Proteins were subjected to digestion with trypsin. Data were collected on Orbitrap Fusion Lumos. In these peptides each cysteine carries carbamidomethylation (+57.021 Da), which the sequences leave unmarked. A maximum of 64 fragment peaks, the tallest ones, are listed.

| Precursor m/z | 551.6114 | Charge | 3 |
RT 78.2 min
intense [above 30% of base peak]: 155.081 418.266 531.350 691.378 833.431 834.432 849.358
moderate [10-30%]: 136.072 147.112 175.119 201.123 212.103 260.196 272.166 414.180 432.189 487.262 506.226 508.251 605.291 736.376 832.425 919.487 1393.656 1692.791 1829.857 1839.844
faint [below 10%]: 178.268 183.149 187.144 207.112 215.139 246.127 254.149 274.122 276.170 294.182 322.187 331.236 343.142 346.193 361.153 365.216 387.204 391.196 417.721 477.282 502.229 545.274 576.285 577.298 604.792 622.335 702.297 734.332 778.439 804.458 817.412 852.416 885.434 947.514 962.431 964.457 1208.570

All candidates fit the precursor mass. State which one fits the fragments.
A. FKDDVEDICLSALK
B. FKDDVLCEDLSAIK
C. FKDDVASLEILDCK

Which one? A, FKDDVEDICLSALK. Count of matched b and y ions: 15 for A, 10 for B and 5 for C.

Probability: 99%
Fragment ions:
  147.11 y1
  201.12 y4-NH3++
  246.13 int IC-CO
  260.20 y2
  274.12 int IC
  276.17 b2
  331.24 y3
  343.14 int CLS-H2O
  346.19 y6++
  361.15 int CLS
  387.20 int ICL
  391.20 b3
  418.27 y4
  432.19 int CLSA
  502.23 int DICL
  506.23 b4
  531.35 y5
  577.30 a5
  605.29 b5
  691.38 y6
  734.33 b6
  804.46 y7
  849.36 b7
  919.49 y8